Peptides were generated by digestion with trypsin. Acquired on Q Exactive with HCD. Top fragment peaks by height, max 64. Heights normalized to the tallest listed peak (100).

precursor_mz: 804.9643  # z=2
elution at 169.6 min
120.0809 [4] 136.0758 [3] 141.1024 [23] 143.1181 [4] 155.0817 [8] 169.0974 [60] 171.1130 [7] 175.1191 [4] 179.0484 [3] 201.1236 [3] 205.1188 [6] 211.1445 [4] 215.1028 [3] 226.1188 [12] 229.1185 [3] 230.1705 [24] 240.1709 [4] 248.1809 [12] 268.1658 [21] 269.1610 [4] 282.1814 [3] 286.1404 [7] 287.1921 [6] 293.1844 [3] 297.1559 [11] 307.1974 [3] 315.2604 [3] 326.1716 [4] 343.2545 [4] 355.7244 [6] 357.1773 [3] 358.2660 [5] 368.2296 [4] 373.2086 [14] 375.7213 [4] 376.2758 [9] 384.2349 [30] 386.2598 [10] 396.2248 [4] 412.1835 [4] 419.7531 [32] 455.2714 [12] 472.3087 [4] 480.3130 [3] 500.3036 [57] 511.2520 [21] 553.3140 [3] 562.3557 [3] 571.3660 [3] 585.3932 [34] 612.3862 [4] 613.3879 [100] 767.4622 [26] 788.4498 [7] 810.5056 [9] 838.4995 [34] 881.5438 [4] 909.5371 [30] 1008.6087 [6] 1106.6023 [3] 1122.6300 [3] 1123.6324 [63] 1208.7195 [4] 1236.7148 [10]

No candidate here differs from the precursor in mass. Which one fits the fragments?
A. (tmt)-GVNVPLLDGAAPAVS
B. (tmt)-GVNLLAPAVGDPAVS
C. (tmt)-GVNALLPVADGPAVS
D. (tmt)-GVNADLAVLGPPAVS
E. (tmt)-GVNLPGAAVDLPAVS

(tmt)-GVNLPGAAVDLPAVS, candidate E.

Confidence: very high
Peak assignments: [(205.1188, "y2"), (373.2086, "y4"), (287.1921, "b1"), (386.2598, "b2"), (500.3036, "b3"), (613.3879, "b4"), (767.4622, "b6"), (838.4995, "b7"), (909.5371, "b8"), (1008.6087, "b9"), (1123.6324, "b10"), (1236.7148, "b11"), (1106.6023, "b10-NH3"), (358.2660, "a2"), (472.3087, "a3"), (585.3932, "a4"), (810.5056, "a7"), (881.5438, "a8"), (1208.7195, "a11"), (141.1024, "internal PA-CO"), (143.1181, "internal AV-CO"), (155.0817, "internal PG"), (169.0974, "internal PA"), (171.1130, "internal AV"), (201.1236, "internal DL-CO"), (211.1445, "internal LP"), (215.1028, "internal VD"), (226.1188, "internal PGA"), (229.1185, "internal DL"), (268.1658, "internal LPG"), (282.1814, "internal LPA"), (286.1404, "internal AVD"), (297.1559, "internal PGAA"), (326.1716, "internal DLP"), (357.1773, "internal AAVD"), (396.2248, "internal PGAAV"), (511.2520, "internal PGAAVD"), (230.1705, "cleaved tag")]